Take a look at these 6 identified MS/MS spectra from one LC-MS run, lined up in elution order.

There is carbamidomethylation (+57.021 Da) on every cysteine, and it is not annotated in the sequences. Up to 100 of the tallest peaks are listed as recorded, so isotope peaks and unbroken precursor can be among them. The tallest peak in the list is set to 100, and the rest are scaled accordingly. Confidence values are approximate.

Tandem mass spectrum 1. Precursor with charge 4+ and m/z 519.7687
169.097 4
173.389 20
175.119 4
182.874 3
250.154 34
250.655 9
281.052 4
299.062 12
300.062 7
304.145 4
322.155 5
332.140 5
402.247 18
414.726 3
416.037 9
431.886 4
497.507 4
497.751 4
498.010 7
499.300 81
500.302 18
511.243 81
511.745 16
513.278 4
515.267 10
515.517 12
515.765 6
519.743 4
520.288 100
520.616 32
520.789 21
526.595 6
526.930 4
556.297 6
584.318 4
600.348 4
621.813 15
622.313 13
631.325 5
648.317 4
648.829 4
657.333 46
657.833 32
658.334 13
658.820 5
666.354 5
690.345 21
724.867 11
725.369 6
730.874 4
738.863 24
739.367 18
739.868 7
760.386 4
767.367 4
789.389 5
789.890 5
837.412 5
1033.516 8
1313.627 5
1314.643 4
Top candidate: APLKDRDDLSMAYTPGVAR (90%)
Modified residues: none
Calculated mass: 2075.0470 Da
Precursor mass error: -0.6 ppm
Explained intensity: 47%
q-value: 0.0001
Organism: Ferrimicrobium acidiphilum
Measured neutral mass: 2075.046 Da
Labelled peaks: b2 = 169.097, y1 = 175.119, y5^2 = 250.154, y5^2 M+1 = 250.655, y4 = 402.247, y5 = 499.300, y5 M+1 = 500.302, parent-H2O^4 = 515.267, parent-NH3^4 = 515.517, parent-NH3^4 M+1 = 515.765, b14^3 = 526.595, b14^3 M+1 = 526.930, b10^2 = 556.297, y6 = 600.348, b11^2 = 621.813, b11^2 M+1 = 622.313, b12^2 = 657.333, b12^2 M+1 = 657.833, b12^2 M+2 = 658.334, b13^2 = 738.863, b13^2 M+1 = 739.367, b13^2 M+2 = 739.868, b14^2 = 789.389, b14^2 M+1 = 789.890

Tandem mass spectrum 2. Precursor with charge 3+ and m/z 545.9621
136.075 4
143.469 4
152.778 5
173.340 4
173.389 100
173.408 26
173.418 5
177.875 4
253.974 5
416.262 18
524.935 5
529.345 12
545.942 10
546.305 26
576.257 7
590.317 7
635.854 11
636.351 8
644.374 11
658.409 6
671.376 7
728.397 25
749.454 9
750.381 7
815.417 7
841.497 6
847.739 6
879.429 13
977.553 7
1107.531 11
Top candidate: LLAHAEDELDLGIAR (90%)
Modified residues: none
Calculated mass: 1634.8628 Da
Precursor mass error: +1.0 ppm
Explained intensity: 19%
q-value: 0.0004
Organism: Ferrimicrobium acidiphilum
Measured neutral mass: 1634.864 Da
Labelled peaks: y4 = 416.262, y5 = 529.345, y6 = 644.374, b7 = 750.381, b8 = 879.429, b10 = 1107.531

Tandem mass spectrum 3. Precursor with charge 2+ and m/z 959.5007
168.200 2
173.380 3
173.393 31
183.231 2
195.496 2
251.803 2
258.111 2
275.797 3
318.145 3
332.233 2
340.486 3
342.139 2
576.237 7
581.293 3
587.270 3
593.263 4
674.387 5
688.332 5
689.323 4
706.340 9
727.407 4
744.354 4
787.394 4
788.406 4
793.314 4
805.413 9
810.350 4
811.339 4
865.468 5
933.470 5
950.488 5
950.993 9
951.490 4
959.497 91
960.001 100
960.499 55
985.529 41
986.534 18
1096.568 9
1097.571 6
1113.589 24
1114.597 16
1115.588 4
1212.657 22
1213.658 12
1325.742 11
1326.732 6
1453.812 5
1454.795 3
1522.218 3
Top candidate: TSFEQLVQPVDEELKR (90%)
Modified residues: none
Calculated mass: 1916.9844 Da
Precursor mass error: +1.3 ppm
Explained intensity: 84%
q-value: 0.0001
Organism: Ferrimicrobium acidiphilum
Measured neutral mass: 1916.987 Da
Labelled peaks: EQ internal = 258.111, b3-H2O = 318.145, b5-NH3 = 576.237, b5 = 593.263, y5 = 674.387, b6-H2O = 688.332, b6-NH3 = 689.323, b6 = 706.340, y12^2 = 727.407, b7-H2O = 787.394, b7 = 805.413, y14^2 = 865.468, b8 = 933.470, parent-H2O^2 = 950.488, parent-NH3^2 = 950.993, parent-NH3^2 M+1 = 951.490, parent^2 = 959.497, parent^2 M+1 = 960.001, parent^2 M+2 = 960.499, y8 = 985.529, y8 M+1 = 986.534, y9-NH3 = 1096.568, y9-NH3 M+1 = 1097.571, y9 = 1113.589, y9 M+1 = 1114.597, y10 = 1212.657, y10 M+1 = 1213.658, y11 = 1325.742, y12 = 1453.812

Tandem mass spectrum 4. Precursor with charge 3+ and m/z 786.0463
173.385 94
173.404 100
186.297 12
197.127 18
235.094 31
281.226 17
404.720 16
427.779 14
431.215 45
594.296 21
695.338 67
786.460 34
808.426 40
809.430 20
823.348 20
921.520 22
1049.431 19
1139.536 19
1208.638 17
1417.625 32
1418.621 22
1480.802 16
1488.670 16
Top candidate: ITDVDDFDQVDATLLTAM[Oxidation]QTK (90%)
Modified residues: oxidation on M18
Calculated mass: 2355.1152 Da
Precursor mass error: +0.8 ppm
Explained intensity: 41%
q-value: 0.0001
Organism: Ferrimicrobium acidiphilum
Measured neutral mass: 2355.117 Da
Labelled peaks: b2-H2O = 197.127, y7^2 = 404.720, y5 = 594.296, y6 = 695.338, y7 = 808.426, y7 M+1 = 809.430, y8 = 921.520, b9 = 1049.431, y11 = 1208.638, b13-H2O = 1417.625, b13-H2O M+1 = 1418.621

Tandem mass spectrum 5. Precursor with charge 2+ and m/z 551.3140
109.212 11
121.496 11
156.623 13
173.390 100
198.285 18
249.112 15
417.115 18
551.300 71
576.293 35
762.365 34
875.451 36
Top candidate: LILWGTWGR (90%)
Modified residues: none
Calculated mass: 1100.6131 Da
Precursor mass error: +0.3 ppm
Explained intensity: 29%
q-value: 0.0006
Organism: Ferrimicrobium acidiphilum
Measured neutral mass: 1100.613 Da
Labelled peaks: y5 = 576.293, y6 = 762.365, y7 = 875.451

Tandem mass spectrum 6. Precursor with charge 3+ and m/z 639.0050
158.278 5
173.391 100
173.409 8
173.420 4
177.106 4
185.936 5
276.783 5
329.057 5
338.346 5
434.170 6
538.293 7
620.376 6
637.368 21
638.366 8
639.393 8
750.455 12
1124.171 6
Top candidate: SSQMIFGIAETIVYLSR (90%)
Modified residues: none
Calculated mass: 1913.9921 Da
Precursor mass error: +0.6 ppm
Explained intensity: 25%
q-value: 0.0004
Organism: Ferrimicrobium acidiphilum
Measured neutral mass: 1913.993 Da
Labelled peaks: b4 = 434.170, y4 = 538.293, y5 = 637.368, y5 M+1 = 638.366, y6 = 750.455

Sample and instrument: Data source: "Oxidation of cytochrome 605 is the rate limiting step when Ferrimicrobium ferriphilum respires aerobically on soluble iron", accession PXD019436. Species of origin: Ferrimicrobium acidiphilum DSM 19497. Experimental condition: run type: fraction series; strain: DSM 19497; material: cells; fraction: basic reverse phase fraction 08. Protease for the digest: trypsin. Which instrument and fragmentation? Orbitrap Fusion and HCD.